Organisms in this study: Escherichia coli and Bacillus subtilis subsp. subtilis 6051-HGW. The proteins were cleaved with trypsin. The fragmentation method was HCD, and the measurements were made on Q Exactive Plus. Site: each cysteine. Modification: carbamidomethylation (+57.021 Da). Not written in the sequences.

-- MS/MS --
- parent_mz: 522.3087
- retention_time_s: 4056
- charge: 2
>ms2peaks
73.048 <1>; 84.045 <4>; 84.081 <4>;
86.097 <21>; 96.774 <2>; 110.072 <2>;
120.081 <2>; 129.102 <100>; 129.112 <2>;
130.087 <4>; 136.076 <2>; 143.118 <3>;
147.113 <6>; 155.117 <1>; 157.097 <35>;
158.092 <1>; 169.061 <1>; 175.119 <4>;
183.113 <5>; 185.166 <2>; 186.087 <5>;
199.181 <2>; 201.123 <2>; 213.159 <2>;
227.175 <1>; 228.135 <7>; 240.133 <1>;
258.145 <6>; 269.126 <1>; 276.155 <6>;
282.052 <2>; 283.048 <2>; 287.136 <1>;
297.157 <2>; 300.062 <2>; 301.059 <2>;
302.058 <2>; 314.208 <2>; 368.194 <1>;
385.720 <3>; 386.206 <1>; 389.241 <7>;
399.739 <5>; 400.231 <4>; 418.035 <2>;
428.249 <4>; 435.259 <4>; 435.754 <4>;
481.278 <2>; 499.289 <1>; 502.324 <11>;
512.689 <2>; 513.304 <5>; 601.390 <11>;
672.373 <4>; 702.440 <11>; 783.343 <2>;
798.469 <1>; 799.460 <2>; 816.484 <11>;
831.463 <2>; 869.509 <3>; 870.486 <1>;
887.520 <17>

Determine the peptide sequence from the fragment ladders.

The neutral mass calculated from the precursor m/z 522.3087 and charge 2+ is 1042.603 Da.

Reading the y ions from the C-terminus, with water plus a proton (19.018) as the start:
y1 147.113: +128.095 = K
y2 276.155: +129.042 = E
y3 389.241: +113.086 = L/I
y4 502.324: +113.083 = L/I
y5 601.390: +99.066 = V
y6 702.440: +101.050 = T
y7 816.484: +114.044 = N
y8 887.520: +71.036 = A
How far from the last y ion to MH+? 156.09 = a gap, perhaps R, or G + V

b series, N-terminal end first, starting from the mass of a proton (1.007):
b? 157.097: +156.090 = a gap, perhaps R, or G + V
b? 228.135: +71.038 = A

The steps fix [156.090]ANTVLLEK, where a mass stands for residues that they leave open. L is written for L/I.

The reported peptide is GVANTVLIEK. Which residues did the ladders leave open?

GV accounts for the 156.090 gap (calc. 156.090).
Its calculated mass is 1042.602 Da, and the precursor gives 1042.603.

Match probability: 99%
Peak identities: 84.045 imm. E-H2O, 84.081 imm. K-NH3, 86.097 imm. L/I, 129.102 a2, 130.087 y1-NH3, 147.113 y1, 157.097 b2, 158.092 AN-CO internal, 183.113 TV-H2O internal, 185.166 VL-CO internal, 186.087 AN internal, 199.181 LI-CO internal, 201.123 TV internal, 213.159 VL internal, 227.175 LI internal, 228.135 b3, 258.145 y2-H2O, 269.126 ANT-H2O internal, 276.155 y2, 287.136 ANT internal, 314.208 TVL internal, 386.206 VANT internal, 389.241 y3, 399.739 y7-H2O++, 400.231 y7-NH3++, 428.249 NTVL internal, 435.259 y8-H2O++, 435.754 y8-NH3++, 502.324 y4, 513.304 precursor-H2O++, 601.390 y5, 702.440 y6, 798.469 y7-H2O, 799.460 y7-NH3, 816.484 y7, 869.509 y8-H2O, 870.486 y8-NH3, 887.520 y8